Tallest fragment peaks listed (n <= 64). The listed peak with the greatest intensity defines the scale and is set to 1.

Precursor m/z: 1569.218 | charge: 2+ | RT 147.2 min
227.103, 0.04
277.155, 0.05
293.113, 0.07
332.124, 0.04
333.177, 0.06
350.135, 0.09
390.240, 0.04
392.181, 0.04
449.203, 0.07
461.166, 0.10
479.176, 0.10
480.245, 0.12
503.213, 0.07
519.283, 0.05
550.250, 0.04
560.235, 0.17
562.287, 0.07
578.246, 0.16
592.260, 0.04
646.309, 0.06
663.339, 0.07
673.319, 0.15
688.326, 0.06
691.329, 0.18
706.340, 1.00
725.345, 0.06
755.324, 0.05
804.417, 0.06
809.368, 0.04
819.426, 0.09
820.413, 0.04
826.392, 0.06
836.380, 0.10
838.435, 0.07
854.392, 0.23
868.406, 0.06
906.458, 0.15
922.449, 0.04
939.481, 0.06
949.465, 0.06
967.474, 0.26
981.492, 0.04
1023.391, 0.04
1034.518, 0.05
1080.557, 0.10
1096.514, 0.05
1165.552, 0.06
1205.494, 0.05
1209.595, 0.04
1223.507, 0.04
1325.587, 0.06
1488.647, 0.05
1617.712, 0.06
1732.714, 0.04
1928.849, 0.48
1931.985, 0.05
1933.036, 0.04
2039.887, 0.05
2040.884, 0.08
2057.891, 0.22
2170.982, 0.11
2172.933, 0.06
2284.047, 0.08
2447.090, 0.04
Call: EGYEVLYLIEPVDEYC[Carbamidomethyl]MQSLPEFEGK [99%]
Chemical formula: C142H209N29O47S2; Explained intensity: 84%; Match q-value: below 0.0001; From protein: Histidine kinase/HSP90-like ATPase domain-containing protein (NEMVEDRAFT_v1g181671, A7RT97); Residues: 577-602; Protein's organism: Nematostella vectensis; Observed mass: 3136.421 Da; Residues the ladder does not order: E1-Y3, P11-V12, P21-E22, E24-K26
Fragment ions:
internal EP: 227.10
internal LY: 277.16
internal YE: 293.11
b3-H2O: 332.12
y3: 333.18
b3: 350.14
internal LYL: 390.24
internal YEV: 392.18
internal GYEV: 449.20
b4-H2O: 461.17
b4: 479.18
y4: 480.25
internal PEFE: 503.21
internal YLIE: 519.28
a5: 550.25
b5-H2O: 560.24
b5: 578.25
y5-NH3: 592.26
a6: 663.34
b6-H2O: 673.32
y6-H2O: 688.33
b6: 691.33
y6: 706.34
y7: 819.43
b7-H2O: 836.38
b7: 854.39
y8: 906.46
a8: 939.48
b8-H2O: 949.47
b8: 967.47
y9: 1034.52
b9: 1080.56
y10: 1165.55
b10: 1209.60
y11: 1325.59
y12: 1488.65
y13: 1617.71
y14: 1732.71
y16: 1928.85
y17-H2O: 2039.89
y17-NH3: 2040.88
y17: 2057.89
y18: 2170.98
y19: 2284.05
y20: 2447.09

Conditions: The material is from Nematostella vectensis. The digest was prepared with trypsin. Fragmentation: HCD; instrument: Q Exactive.